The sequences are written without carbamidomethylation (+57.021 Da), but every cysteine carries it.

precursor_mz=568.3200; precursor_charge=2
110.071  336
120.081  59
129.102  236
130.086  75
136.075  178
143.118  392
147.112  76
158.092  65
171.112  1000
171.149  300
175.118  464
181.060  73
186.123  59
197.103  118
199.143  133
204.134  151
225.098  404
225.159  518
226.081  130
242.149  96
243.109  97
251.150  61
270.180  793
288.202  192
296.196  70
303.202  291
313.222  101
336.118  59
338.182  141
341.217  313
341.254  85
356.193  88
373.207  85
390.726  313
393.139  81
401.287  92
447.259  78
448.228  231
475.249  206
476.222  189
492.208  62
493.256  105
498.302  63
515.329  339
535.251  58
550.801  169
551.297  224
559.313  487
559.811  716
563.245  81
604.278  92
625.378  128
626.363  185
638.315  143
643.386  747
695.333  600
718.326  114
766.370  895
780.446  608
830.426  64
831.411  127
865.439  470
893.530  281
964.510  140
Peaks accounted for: imm H = 110.07, y1-NH3 = 158.09, y1 = 175.12, b2-H2O = 225.10, b2-NH3 = 226.08, b2 = 243.11, int. LH = 251.15, y2 = 288.20, b3-H2O = 338.18, int. NLI = 341.22, b3 = 356.19, y6 2+ = 390.73, y3 = 401.29, b4-NH3 = 476.22, b4 = 493.26, y4-NH3 = 498.30, y4 = 515.33, p-H2O 2+ = 559.31, p-NH3 2+ = 559.81, b5-NH3 = 604.28, y5-NH3 = 626.36, y5 = 643.39, b6-NH3 = 718.33, y6 = 780.45, b7-H2O = 830.43, b7-NH3 = 831.41, y7 = 893.53
Rank 1: QNLHQNLIR
Est. probability: 0.99
Elemental formula: C48H82N18O14
Intensity explained: 44%
Observed mass: 1134.625 Da
Order not shown by the fragments: Q1-N2

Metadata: Sample origin: Homo sapiens. Fragmentation was carried out by HCD.